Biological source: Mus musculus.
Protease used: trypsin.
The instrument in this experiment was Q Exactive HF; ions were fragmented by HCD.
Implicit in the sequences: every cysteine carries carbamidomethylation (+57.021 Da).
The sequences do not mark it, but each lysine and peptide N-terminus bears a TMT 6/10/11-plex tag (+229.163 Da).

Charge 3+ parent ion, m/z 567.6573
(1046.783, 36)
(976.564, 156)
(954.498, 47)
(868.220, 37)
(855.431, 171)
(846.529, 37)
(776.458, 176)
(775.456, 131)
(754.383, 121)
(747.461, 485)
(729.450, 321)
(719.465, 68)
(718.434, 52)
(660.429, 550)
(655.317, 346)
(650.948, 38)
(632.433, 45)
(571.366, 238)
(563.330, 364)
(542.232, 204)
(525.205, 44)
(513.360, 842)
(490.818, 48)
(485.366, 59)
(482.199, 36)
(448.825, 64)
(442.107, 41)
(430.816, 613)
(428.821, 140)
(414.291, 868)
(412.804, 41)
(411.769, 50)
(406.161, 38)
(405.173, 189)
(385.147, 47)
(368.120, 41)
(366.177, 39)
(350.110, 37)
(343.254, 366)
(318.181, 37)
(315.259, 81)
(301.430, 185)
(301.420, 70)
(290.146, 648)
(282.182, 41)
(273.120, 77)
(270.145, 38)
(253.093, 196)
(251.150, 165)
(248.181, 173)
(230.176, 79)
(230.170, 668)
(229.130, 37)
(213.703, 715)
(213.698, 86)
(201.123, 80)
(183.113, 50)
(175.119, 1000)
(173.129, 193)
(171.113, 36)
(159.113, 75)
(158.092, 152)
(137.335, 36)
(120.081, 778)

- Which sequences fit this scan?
  - IAVFSVTVLHDDR - 99%

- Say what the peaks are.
  m/z 175.119: y1
m/z 414.291: b2
m/z 513.360: b3
m/z 120.081: imm(F)
m/z 230.170: tag ion
m/z 290.146: y2
m/z 660.429: b4
m/z 747.461: b5
m/z 343.254: b1
m/z 655.317: y5
m/z 729.450: b5-H2O
m/z 542.232: y4
m/z 253.093: int(HD)
m/z 173.129: int(VT-CO)
m/z 405.173: y3
m/z 855.431: y7
m/z 251.150: int(LH)
m/z 158.092: y1-NH3
m/z 754.383: y6
m/z 315.259: a1
m/z 201.123: int(VT)
m/z 273.120: y2-NH3
m/z 719.465: a5
m/z 485.366: a3
m/z 183.113: int(VT-H2O)
m/z 954.498: y8
m/z 632.433: a4
m/z 525.205: y4-NH3
m/z 368.120: int(HDD)
m/z 366.177: int(LHD)
m/z 846.529: b6
m/z 318.181: int(AVF)
m/z 171.113: int(AV)
Probable co-eluting peptide: ILDFGLAR (2+, m/z 567.35): y5 563.330, b3 571.366, b4 718.434, b5 775.456